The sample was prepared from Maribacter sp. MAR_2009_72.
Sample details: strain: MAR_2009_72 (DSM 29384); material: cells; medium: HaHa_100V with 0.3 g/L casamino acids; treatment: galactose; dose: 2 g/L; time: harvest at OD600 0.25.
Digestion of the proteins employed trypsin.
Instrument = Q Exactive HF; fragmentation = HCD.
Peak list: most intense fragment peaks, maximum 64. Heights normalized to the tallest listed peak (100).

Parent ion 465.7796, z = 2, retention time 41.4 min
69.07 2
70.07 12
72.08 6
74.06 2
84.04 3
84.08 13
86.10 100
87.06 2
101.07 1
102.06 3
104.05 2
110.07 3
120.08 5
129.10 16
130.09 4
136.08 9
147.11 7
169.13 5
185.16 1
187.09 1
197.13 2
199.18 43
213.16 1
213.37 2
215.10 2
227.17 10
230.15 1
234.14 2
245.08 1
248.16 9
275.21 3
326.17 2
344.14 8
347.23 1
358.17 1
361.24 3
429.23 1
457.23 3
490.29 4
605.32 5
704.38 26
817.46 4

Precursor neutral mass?
929.545 Da, i.e. (m/z − 1.00728) × 2.

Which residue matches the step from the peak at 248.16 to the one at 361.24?
Between the peaks lies a gap of 113.08, matching leucine or isoleucine (L/I), for which the residue mass is 113.08.

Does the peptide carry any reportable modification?
Negative.

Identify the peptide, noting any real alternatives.
IIVDEITK
Assignment confidence: very strong
Lower-ranked matches: n/a

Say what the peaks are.
147.11: y1 +K
248.16: y2 +T
361.24: y3 +I
490.29: y4 +E
605.32: y5 +D
704.38: y6 +V
817.46: y7 +I
227.17: b2 +II
129.10: y1-H2O
130.09: y1-NH3
230.15: y2-H2O
199.18: a2
185.16: internal-IV-CO
213.16: internal-IV
215.10: internal-VD
245.08: internal-DE
344.14: internal-VDE
457.23: internal-IVDE
72.08: immonium V
74.06: immonium T
84.04: immonium E-H2O
84.08: immonium K-NH3
86.10: immonium L/I
102.06: immonium E

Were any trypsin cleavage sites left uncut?
Missed cleavages: none.